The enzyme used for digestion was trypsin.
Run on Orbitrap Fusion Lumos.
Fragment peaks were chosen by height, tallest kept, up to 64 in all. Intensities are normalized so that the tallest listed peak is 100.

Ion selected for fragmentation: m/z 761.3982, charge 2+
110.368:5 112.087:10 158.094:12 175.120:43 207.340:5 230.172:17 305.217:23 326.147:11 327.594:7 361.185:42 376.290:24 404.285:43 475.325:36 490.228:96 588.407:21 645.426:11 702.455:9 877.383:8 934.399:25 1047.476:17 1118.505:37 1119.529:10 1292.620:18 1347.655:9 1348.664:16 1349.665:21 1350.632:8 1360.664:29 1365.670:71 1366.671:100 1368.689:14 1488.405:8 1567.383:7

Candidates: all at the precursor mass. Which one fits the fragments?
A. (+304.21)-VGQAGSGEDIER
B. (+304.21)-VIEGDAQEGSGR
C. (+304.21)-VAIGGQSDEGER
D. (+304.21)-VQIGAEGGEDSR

C: (+304.21)-VAIGGQSDEGER. b and y ions with a match: 4 for A, 4 for B, 12 for C and 6 for D.

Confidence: 99%
Ion assignments:
  112.087 imm. R-NH3
  158.094 y1-NH3
  175.120 y1
  305.217 tag ion
  361.185 y3
  376.290 a1
  404.285 b1
  475.325 b2
  490.228 y4
  588.407 b3
  645.426 b4
  702.455 b5
  877.383 y8
  934.399 y9
  1047.476 y10
  1118.505 y11
  1347.655 b11